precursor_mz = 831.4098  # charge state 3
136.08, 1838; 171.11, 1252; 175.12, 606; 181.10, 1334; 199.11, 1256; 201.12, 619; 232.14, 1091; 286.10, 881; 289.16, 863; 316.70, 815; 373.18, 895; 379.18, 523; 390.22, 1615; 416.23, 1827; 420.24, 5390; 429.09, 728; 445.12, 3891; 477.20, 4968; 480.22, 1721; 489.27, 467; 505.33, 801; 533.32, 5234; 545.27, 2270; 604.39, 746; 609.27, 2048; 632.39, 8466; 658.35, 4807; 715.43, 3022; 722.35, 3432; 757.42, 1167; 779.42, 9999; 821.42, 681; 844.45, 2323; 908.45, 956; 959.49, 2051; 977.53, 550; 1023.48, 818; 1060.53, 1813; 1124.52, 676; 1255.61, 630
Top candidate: [+304.2054]-DIVM[+15.9949]PTYDLTDSVLETM[+15.9949]GR (firm, 99%)
Modified residues: an iTRAQ 8-plex tag on the N-terminus, oxidation on M4 and oxidation on M17
Molecular formula: C99[13C]7H174N25[15N]O38S2
Theoretical neutral mass: 2491.2129 Da
Mass error: -2.1 ppm
Matched intensity: 87%
Backbone bonds with an ion: 16 of 18
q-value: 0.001
From protein: Protein O-glucosyltransferase 2 (Poglut2, A0A8I6AI78)
Residues: 264-282
Precursor neutral mass: 2491.208 Da
Stretches of unproven order: P5-T6, Y7-D8
Identified fragments:
136.08, 1838 Y immonium; 171.11, 1252 internal PT-CO; 175.12, 606 y1; 181.10, 1334 internal PT-H2O; 199.11, 1256 internal PT; 201.12, 619 ?; 232.14, 1091 y2; 286.10, 881 ?; 289.16, 863 ?; 316.70, 815 ?; 373.18, 895 ?; 379.18, 523 y3; 390.22, 1615 ?; 416.23, 1827 y4-CH4SO; 420.24, 5390 b1; 429.09, 728 ?; 445.12, 3891 ?; 477.20, 4968 internal PTYD; 480.22, 1721 y4; 489.27, 467 ?; 505.33, 801 a2; 533.32, 5234 b2; 545.27, 2270 y5-CH4SO; 604.39, 746 a3; 609.27, 2048 y5; 632.39, 8466 b3; 658.35, 4807 y6-CH4SO; 715.43, 3022 b4-CH4SO; 722.35, 3432 y6; 757.42, 1167 y7-CH4SO; 779.42, 9999 b4; 821.42, 681 y7; 844.45, 2323 y8-CH4SO; 908.45, 956 y8; 959.49, 2051 y9-CH4SO; 977.53, 550 b6; 1023.48, 818 y9; 1060.53, 1813 y10-CH4SO; 1124.52, 676 y10; 1255.61, 630 b8

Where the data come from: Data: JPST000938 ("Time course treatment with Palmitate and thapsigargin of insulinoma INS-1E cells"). The origin of the sample is Rattus rattus. Experimental condition: material: INS-1E insulinoma cells; strain: INS-1E. Proteins were digested with trypsin. The peptide ions were fragmented by HCD; the mass spectrometer was LTQ Orbitrap Velos.